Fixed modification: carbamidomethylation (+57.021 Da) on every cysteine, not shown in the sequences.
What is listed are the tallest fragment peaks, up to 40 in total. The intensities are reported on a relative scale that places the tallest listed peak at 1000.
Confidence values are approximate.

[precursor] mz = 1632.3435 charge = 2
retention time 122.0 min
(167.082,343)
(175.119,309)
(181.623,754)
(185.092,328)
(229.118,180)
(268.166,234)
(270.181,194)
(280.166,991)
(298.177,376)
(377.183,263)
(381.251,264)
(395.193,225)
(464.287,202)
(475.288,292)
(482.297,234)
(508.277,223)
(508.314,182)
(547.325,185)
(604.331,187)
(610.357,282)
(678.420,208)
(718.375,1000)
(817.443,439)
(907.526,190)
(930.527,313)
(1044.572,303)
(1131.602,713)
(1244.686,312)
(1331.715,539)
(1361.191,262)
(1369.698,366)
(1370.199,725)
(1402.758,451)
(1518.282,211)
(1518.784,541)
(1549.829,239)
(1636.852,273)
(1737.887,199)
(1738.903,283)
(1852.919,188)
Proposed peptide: EVPSLPLGLTGAFEDTSFASLSNLVNENTLK
Est. probability: 0.99
Mods: none
Monoisotopic mass: 3262.6609 Da
Precursor mass error: +3.5 ppm
Species: Cricetulus griseus
Annotated peaks:
(167.082,343) [PS-H2O internal]
(175.119,309) [unknown]
(181.623,754) [unknown]
(185.092,328) [PS internal]
(229.118,180) [b2]
(268.166,234) [PLG internal]
(270.181,194) [unknown]
(280.166,991) [unknown]
(298.177,376) [a3]
(377.183,263) [TGAF internal]
(381.251,264) [LPLG internal]
(395.193,225) [b4-H2O]
(464.287,202) [unknown]
(475.288,292) [y4]
(482.297,234) [PLGLT internal]
(508.277,223) [b5-H2O]
(508.314,182) [PSLPL internal]
(547.325,185) [unknown]
(604.331,187) [y5]
(610.357,282) [unknown]
(678.420,208) [unknown]
(718.375,1000) [y6]
(817.443,439) [y7]
(907.526,190) [unknown]
(930.527,313) [y8]
(1044.572,303) [y9]
(1131.602,713) [y10]
(1244.686,312) [y11]
(1331.715,539) [y12]
(1361.191,262) [y26-NH3++]
(1369.698,366) [y26++]
(1370.199,725) [y26++ 13C]
(1402.758,451) [y13]
(1518.282,211) [y29++]
(1518.784,541) [y29++ 13C]
(1549.829,239) [y14]
(1636.852,273) [y15]
(1737.887,199) [unknown]
(1738.903,283) [unknown]
(1852.919,188) [y17]

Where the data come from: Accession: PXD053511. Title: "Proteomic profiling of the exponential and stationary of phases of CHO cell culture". Derived from Cricetulus griseus. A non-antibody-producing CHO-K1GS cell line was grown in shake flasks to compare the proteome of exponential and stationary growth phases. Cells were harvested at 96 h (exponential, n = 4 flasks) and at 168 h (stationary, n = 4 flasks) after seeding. Recorded for this sample: strain: CHO-K1GS (non-antibody producing); material: cell pellet; medium: CD FortiCHO with 4 mM L-glutamine; treatment: cycloheximide before harvest; dose: 100 µg/ml for 5 min; time: 96 h (exponential phase). Digested with trypsin. Note that the data were acquired on Orbitrap Eclipse with HCD fragmentation.